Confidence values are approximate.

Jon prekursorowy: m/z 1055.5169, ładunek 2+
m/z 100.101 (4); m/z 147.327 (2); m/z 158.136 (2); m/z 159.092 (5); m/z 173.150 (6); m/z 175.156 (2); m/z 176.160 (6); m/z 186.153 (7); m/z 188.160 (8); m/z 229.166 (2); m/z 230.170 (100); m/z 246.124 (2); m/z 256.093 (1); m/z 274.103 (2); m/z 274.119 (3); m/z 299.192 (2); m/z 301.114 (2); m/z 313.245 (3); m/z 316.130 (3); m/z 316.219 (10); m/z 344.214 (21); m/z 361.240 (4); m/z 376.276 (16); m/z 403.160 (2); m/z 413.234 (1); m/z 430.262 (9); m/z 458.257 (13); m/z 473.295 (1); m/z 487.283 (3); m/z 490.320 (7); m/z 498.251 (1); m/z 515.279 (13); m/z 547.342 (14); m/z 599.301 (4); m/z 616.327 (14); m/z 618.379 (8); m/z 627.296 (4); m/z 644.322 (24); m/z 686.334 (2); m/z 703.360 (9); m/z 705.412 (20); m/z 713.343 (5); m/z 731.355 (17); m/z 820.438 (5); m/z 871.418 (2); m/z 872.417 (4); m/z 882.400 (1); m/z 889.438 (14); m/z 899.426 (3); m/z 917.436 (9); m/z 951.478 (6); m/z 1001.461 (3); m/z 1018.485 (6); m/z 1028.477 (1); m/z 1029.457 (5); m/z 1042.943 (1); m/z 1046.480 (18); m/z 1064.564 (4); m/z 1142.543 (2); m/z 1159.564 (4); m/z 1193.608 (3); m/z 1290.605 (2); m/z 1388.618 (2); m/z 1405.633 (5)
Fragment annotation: [(376.276, "y1"), (490.320, "y2"), (547.342, "y3"), (618.379, "y4"), (705.412, "y5"), (820.438, "y6"), (951.478, "y7"), (1064.564, "y8"), (1193.608, "y9"), (344.214, "b1"), (458.257, "b2"), (515.279, "b3"), (644.322, "b4"), (731.355, "b5"), (917.436, "b6"), (1046.480, "b7"), (1159.564, "b8"), (1290.605, "b9"), (1405.633, "b10"), (473.295, "y2-NH3"), (498.251, "b3-NH3"), (627.296, "b4-NH3"), (713.343, "b5-H2O"), (899.426, "b6-H2O"), (1028.477, "b7-H2O"), (1029.457, "b7-NH3"), (1142.543, "b8-NH3"), (316.219, "a1"), (430.262, "a2"), (487.283, "a3"), (616.327, "a4"), (703.360, "a5"), (889.438, "a6"), (1018.485, "a7"), (246.124, "int. SW-CO"), (256.093, "int. GES-H2O"), (274.103, "int. GES"), (274.119, "int. SW"), (301.114, "int. NGE"), (316.130, "int. WE"), (403.160, "int. ESW"), (159.092, "immonium W"), (230.170, "intact tag")]
What it could be:
* [TMT6plex]-NNGESWELMDSAGNK[TMT6plex] - 99%
Modified residues: a TMT 6/10/11-plex tag on the N-terminus and a TMT 6/10/11-plex tag on K15
Mass error: -0.5 ppm
Cleavages seen: 14 of 14
Protein's organism: Homo sapiens

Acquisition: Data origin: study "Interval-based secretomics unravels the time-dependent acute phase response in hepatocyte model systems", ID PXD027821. This sample is of Homo sapiens origin. Recorded for this sample: material: secretome (cell culture supernatant). Proteins were subjected to digestion with trypsin. The instrument in this experiment was Q Exactive.